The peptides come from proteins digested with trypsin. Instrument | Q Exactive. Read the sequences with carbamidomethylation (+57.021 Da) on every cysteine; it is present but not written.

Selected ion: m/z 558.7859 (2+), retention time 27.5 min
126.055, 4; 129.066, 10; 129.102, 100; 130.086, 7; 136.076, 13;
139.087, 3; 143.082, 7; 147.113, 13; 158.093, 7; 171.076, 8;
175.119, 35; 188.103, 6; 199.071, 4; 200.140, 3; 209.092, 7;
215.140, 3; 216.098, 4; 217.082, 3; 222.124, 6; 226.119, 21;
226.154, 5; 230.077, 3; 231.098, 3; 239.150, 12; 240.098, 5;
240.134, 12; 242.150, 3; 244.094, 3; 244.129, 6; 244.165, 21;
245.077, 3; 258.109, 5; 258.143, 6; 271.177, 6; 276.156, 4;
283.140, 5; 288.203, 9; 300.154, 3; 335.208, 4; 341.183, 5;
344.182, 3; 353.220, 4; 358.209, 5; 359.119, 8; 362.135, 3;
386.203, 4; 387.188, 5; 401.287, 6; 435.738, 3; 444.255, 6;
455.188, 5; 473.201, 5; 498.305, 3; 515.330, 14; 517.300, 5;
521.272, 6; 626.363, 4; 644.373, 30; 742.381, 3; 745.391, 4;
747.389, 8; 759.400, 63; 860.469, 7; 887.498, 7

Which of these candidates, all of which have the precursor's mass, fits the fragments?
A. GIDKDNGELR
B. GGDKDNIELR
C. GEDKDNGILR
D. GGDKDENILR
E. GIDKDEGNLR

D; GGDKDENILR. Number of matched b and y ions: 2 for A, 8 for B, 3 for C, 10 for D and 2 for E.

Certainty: 99%
Fragment ions:
m/z 158.093: y1-NH3
m/z 175.119: y1
m/z 230.077: b3
m/z 271.177: y2-NH3
m/z 288.203: y2
m/z 359.119: DEN internal
m/z 401.287: y3
m/z 435.738: y7-NH3++
m/z 444.255: y7++
m/z 455.188: b5-H2O
m/z 473.201: b5
m/z 498.305: y4-NH3
m/z 515.330: y4
m/z 521.272: y9-H2O++
m/z 626.363: y5-H2O
m/z 644.373: y5
m/z 759.400: y6
m/z 887.498: y7